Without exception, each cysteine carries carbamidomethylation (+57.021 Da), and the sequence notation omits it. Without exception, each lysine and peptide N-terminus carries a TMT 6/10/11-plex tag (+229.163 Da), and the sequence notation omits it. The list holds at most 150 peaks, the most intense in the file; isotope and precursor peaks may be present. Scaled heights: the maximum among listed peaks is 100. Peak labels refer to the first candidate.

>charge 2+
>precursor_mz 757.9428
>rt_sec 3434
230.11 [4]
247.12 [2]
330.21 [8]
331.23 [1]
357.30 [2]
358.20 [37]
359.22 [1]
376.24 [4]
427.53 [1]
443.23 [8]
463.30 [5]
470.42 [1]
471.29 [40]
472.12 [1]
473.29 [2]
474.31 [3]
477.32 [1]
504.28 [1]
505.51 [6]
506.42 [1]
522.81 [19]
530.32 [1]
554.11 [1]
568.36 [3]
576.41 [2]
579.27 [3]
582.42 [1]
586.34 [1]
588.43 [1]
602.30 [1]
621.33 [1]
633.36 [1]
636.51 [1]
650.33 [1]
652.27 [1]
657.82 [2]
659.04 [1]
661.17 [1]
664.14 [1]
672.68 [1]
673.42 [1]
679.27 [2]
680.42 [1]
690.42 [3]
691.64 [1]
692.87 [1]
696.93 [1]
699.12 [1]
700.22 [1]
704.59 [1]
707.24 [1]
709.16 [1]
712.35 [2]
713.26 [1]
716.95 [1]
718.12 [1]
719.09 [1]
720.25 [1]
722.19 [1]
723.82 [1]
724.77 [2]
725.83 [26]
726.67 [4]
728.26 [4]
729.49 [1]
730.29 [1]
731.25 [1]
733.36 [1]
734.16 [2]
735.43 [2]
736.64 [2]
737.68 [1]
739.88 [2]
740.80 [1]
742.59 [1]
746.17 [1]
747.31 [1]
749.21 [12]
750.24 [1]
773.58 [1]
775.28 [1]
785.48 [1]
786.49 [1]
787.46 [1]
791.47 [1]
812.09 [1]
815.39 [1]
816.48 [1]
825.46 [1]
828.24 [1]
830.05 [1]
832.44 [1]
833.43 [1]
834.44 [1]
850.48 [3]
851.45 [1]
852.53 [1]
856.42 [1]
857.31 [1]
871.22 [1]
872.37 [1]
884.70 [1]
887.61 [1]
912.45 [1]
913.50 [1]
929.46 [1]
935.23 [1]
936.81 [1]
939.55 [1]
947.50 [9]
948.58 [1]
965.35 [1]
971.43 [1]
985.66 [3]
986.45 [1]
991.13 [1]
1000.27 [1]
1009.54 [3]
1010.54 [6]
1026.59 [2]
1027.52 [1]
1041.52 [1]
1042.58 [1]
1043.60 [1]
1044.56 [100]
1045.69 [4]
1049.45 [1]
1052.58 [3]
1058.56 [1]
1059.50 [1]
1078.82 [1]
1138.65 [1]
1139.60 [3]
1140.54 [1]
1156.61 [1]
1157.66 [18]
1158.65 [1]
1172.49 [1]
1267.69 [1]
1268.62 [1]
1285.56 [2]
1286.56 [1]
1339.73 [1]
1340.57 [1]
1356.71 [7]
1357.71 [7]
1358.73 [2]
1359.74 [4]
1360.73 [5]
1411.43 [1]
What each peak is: a(1) = 330.21 | b(1) = 358.20 | y(1) = 376.24 | a(2) = 443.23 | y(2) = 463.30 | b(2) = 471.29 | b(2) isotope = 472.12 | y(6)^2 = 474.31 | y(7)^2 = 522.81 | b(3) = 568.36 | y(8)^2 = 579.27 | y(4) = 690.42 | p-H2O^2 = 749.21 | y(5) = 850.48 | y(5) isotope = 851.45 | y(6) = 947.50 | y(6) isotope = 948.58 | y(7) = 1044.56 | y(7) isotope = 1045.69 | b(7) = 1052.58 | y(8) = 1157.66 | y(8) isotope = 1158.65
Best candidate: QLPPCNLSK (99%)
Calculated mass: 1513.8692 Da; Taxon: Homo sapiens

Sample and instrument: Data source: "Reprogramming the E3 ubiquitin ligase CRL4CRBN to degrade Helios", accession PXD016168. The sample was taken from Homo sapiens. Experimental condition: run type: fraction series; strain: Jurkat; material: cells; health: T-cell acute lymphoblastic leukemia cell line; time: 4 hours; tmt channels: vehicle (DMSO) x3, ALV1 1 µM, ALV2 1 µM; fraction: 6. The proteins were cleaved with trypsin. Mass spectrometer Orbitrap Fusion Lumos, fragmentation CID. The fragment scans are low resolution (about ±0.5 m/z).